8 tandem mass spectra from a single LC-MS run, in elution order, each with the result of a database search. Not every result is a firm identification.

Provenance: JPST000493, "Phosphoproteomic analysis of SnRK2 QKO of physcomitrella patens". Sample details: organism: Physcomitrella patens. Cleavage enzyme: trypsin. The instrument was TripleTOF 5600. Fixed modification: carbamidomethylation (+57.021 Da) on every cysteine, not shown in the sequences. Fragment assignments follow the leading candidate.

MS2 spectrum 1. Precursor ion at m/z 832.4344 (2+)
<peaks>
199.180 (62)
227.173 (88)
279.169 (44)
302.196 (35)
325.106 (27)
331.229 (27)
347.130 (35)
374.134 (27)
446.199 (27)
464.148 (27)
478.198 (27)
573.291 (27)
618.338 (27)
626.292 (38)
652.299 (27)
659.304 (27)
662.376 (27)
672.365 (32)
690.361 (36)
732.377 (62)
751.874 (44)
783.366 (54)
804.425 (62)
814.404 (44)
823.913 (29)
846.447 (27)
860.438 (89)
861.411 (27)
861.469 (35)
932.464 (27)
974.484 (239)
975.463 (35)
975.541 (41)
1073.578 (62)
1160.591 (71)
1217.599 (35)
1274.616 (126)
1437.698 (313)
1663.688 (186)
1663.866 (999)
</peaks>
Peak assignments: 331.229 [y3+], 618.338 [y6+], 732.377 [y7+], 860.438 [y9+], 974.484 [y10+], 1160.591 [y12+], 1217.599 [y13+], 1274.616 [y14+], 1437.698 [y15+], 227.173 [b2+], 690.361 [b7+], 804.425 [b8+], 932.464 [b10+], 573.291 [b6-H2O+], 672.365 [b7-H2O+], 199.180 [a2+], 662.376 [a7+], 823.913 [precursor-NH3++]
Candidate: IIYGGSVNGANSAELAK (99%)

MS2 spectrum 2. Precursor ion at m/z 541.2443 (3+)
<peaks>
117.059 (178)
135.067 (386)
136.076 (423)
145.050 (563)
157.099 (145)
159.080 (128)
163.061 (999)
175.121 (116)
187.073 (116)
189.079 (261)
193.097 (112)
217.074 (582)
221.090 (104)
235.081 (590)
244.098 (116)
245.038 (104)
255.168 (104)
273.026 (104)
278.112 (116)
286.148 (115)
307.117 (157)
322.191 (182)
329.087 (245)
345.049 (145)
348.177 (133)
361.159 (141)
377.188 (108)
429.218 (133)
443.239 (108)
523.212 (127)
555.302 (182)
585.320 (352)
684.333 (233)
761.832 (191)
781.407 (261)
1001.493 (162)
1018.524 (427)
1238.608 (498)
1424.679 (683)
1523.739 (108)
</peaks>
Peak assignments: 175.121 [y1+], 322.191 [y2+], 761.832 [y13++], 157.099 [b2+], 585.320 [y5-H3PO4+], 1018.524 [y9-H3PO4+], 1238.608 [y11-H3PO4+], 684.333 [y12-H3PO4++], 1424.679 [y13-H3PO4+], 278.112 [internal-GYG], 136.076 [immonium Y]
Candidate: VGEGYGYGRPPS(+79.97)FR (95%)

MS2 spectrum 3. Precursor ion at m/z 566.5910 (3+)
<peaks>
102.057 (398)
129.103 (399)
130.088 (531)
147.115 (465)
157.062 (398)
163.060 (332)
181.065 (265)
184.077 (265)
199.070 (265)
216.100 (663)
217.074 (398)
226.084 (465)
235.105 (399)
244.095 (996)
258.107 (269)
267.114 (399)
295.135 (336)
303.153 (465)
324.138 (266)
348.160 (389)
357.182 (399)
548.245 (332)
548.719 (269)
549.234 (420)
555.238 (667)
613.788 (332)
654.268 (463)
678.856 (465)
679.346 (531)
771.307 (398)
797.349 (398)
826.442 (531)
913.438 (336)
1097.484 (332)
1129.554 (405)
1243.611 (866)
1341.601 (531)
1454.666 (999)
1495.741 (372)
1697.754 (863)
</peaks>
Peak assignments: 147.115 [y1+], 826.442 [y7+], 1341.601 [y11+], 1454.666 [y12+], 244.095 [b2+], 357.182 [b3+], 129.103 [y1-H2O+], 130.088 [y1-NH3+], 1129.554 [y10-H3PO4+], 1243.611 [y11-H3PO4+], 678.856 [y12-H3PO4++], 226.084 [b2-H2O+], 216.100 [a2+], 267.114 [internal-HE], 102.057 [immonium E]
Candidate: NELNS(+79.97)FSSNHEVLK (45%) / NELNSFS(+79.97)SNHEVLK (35%)

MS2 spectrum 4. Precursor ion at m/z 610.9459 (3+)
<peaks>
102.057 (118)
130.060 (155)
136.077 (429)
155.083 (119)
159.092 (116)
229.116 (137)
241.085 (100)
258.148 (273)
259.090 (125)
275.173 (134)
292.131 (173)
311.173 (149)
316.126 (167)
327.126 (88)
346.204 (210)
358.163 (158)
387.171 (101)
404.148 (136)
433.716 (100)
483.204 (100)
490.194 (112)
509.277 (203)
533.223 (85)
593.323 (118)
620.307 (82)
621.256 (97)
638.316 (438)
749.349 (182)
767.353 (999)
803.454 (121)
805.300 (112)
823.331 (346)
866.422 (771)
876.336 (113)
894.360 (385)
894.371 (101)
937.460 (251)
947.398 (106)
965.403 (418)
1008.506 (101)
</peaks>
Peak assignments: 275.173 [y2+], 346.204 [y3+], 509.277 [y4+], 638.316 [y5+], 767.353 [y6+], 866.422 [y7+], 433.716 [y7++], 937.460 [y8+], 1008.506 [y9+], 292.131 [b2+], 823.331 [b6+], 894.360 [b7+], 965.403 [b8+], 258.148 [y2-NH3+], 620.307 [y5-H2O+], 749.349 [y6-H2O+], 490.194 [b4-H2O+], 805.300 [b6-H2O+], 876.336 [b7-H2O+], 947.398 [b8-H2O+], 358.163 [internal-VEE], 102.057 [immonium E], 136.077 [immonium Y], 159.092 [immonium W]
Candidate: YQSEWEAAVEEYAQK (99%)

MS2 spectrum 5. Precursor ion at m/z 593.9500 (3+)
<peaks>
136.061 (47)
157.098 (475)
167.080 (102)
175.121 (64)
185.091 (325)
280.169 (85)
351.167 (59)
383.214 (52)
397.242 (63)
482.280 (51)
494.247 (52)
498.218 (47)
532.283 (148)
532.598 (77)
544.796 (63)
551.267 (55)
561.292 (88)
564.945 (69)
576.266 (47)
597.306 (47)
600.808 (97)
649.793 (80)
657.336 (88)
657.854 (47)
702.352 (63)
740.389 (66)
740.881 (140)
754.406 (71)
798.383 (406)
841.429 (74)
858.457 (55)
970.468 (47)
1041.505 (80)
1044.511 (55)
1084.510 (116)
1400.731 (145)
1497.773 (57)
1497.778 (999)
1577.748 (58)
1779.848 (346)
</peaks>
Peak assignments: 175.121 [y1+], 498.218 [y3+], 649.793 [y11++], 798.383 [y14++], 185.091 [b2+], 858.457 [y8-H3PO4+], 494.247 [y9-H3PO4++], 551.267 [y10-H3PO4++], 600.808 [y11-H3PO4++], 1400.731 [y13-H3PO4+], 1497.778 [y14-H3PO4+], 1577.748 [y14-H2O+], 167.080 [b2-H2O+], 351.167 [b4-H2O+], 157.098 [a2+], 561.292 [precursor-H3PO4+++], 397.242 [internal-PSIV]
Candidate: SPPSIVNESSGQVS(+79.97)RR (60%) / SPPSIVNES(+79.97)SGQVSRR (20%) / SPPSIVNESS(+79.97)GQVSRR (15%)

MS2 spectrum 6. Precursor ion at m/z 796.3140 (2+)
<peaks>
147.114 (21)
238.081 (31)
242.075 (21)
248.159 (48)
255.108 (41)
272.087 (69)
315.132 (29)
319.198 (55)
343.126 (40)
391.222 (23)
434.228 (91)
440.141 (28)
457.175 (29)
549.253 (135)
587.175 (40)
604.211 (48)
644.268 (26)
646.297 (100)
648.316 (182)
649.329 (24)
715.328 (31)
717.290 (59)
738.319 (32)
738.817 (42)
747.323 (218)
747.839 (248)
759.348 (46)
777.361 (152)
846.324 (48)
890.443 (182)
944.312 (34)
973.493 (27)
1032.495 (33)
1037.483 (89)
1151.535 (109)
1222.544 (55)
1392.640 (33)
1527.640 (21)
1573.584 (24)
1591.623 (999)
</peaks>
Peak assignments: 147.114 [y1+], 248.159 [y2+], 319.198 [y3+], 434.228 [y4+], 549.253 [y5+], 648.316 [y6+], 777.361 [y7+], 890.443 [y8+], 1037.483 [y9+], 1151.535 [y10+], 1222.544 [y11+], 944.312 [b8+], 759.348 [y7-H2O+], 646.297 [y12-H3PO4++], 272.087 [b3-H3PO4+], 343.126 [b4-H3PO4+], 457.175 [b5-H3PO4+], 604.211 [b6-H3PO4+], 717.290 [b7-H3PO4+], 846.324 [b8-H3PO4+], 747.323 [precursor-H3PO4++], 1591.623 [precursor+]
Candidate: SDS(+79.97)ANM(+15.99)LEVDDATK (85%) / S(+79.97)DSANM(+15.99)LEVDDATK (10%)

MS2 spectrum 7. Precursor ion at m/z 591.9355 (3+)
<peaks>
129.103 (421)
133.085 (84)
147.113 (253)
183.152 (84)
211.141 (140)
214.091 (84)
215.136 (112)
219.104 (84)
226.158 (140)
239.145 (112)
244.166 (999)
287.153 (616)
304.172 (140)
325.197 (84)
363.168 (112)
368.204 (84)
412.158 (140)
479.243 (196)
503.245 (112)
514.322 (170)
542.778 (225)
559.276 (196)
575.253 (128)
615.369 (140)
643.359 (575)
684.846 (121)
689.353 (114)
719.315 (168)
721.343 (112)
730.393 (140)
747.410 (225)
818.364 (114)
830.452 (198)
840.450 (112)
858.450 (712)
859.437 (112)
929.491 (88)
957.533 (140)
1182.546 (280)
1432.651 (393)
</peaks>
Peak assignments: 147.113 [y1+], 244.166 [y2+], 503.245 [y5+], 304.172 [b2+], 514.322 [b4+], 643.359 [b5+], 730.393 [b6+], 858.450 [b7+], 957.533 [b8+], 129.103 [y1-H2O+], 226.158 [y2-H2O+], 719.315 [y7-H3PO4+], 818.364 [y8-H3PO4+], 287.153 [b2-NH3+], 840.450 [b7-H2O+], 1432.651 [b13-H3PO4+], 830.452 [a7+], 559.276 [precursor-H3PO4+++]
Candidate: FRPLESQVS(+79.97)M(+15.99)GSDPK (90%) / FRPLESQVSM(+15.99)GS(+79.97)DPK (10%)

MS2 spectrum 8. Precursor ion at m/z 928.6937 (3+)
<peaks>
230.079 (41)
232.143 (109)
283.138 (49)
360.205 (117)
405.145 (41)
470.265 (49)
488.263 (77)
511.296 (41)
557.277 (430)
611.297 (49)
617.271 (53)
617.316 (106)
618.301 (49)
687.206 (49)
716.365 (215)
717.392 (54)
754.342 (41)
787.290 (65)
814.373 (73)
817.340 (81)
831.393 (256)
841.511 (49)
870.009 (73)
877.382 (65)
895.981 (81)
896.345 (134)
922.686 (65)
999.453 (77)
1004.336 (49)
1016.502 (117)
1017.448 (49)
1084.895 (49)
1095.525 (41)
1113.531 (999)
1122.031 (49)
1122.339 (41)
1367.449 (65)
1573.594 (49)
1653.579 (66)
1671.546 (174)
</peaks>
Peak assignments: 232.143 [y2+], 360.205 [y3+], 488.263 [y4+], 716.365 [y6+], 831.393 [y7+], 1113.531 [y10+], 557.277 [y10++], 817.340 [y15++], 687.206 [b6+], 1004.336 [b9+], 1367.449 [b12+], 1671.546 [b15+], 814.373 [y7-NH3+], 999.453 [y9-NH3+], 1095.525 [y10-H2O+], 405.145 [b4-H3PO4+], 922.686 [precursor-H2O+++], 283.138 [internal-PGQ]
Candidate: STM(+15.99)S(+79.97)PSGPYM(+15.99)TDSGCPGQDVEQQGR (55%) / S(+79.97)TM(+15.99)SPSGPYM(+15.99)TDSGCPGQDVEQQGR (20%) / ST(+79.97)M(+15.99)SPSGPYM(+15.99)TDSGCPGQDVEQQGR (10%)